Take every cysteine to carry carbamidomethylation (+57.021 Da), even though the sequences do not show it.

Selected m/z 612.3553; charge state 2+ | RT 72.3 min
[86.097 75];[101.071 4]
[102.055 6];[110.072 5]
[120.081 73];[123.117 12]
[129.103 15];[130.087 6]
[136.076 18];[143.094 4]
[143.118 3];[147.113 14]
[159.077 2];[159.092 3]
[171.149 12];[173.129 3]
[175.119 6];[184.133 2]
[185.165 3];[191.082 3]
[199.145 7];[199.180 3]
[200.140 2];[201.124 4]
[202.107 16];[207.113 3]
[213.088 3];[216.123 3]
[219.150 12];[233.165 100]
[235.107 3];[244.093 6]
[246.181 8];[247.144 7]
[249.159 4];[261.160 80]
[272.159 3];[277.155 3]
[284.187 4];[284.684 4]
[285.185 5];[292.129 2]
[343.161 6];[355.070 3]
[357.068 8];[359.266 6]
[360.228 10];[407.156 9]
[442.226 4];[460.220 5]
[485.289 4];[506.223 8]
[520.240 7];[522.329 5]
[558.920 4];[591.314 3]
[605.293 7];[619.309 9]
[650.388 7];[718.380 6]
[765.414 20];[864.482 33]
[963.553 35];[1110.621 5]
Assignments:
- 147.113: y1+ +K
- 246.181: y2+ +V
- 359.266: y3+ +I
- 522.329: y4+ +Y
- 650.388: y5+ +Q
- 765.414: y6+ +D
- 864.482: y7+ +V
- 963.553: y8+ +V
- 1110.621: y9+ +F
- 261.160: b2+ +LF
- 360.228: b3+ +V
- 129.103: y1-H2O+
- 130.087: y1-NH3+
- 233.165: a2+
- 171.149: internal-VV-CO
- 199.145: internal-VV
- 219.150: internal-FV-CO
- 244.093: internal-DQ
- 247.144: internal-FV
- 249.159: internal-YI-CO
- 277.155: internal-YI
- 292.129: internal-QY
- 343.161: internal-VDQ
- 407.156: internal-DQY
- 506.223: internal-VDQY
- 520.240: internal-DQYI
- 86.097: immonium L/I
- 101.071: immonium Q
- 120.081: immonium F
- 136.076: immonium Y
Likeliest peptide: LFVVDQYIVK [very strong, 99%]
Modified residues: none | Elemental formula: C60H94N12O15 | Calculated monoisotopic mass: 1222.6962 Da | Intensity explained: 79% | Backbone bonds with an ion: 9 of 9 | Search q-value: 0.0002

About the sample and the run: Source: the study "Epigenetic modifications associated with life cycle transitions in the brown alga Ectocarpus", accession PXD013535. Species sampled: Ectocarpus siliculosus. Recorded for this sample: strain: Ec32; material: histones from isolated nuclei; extract: acid-extracted histones, SDS-PAGE gel band, protease digest. Peptides were produced with trypsin as the protease. Fragment spectra were generated by HCD and measured on Q Exactive HF-X.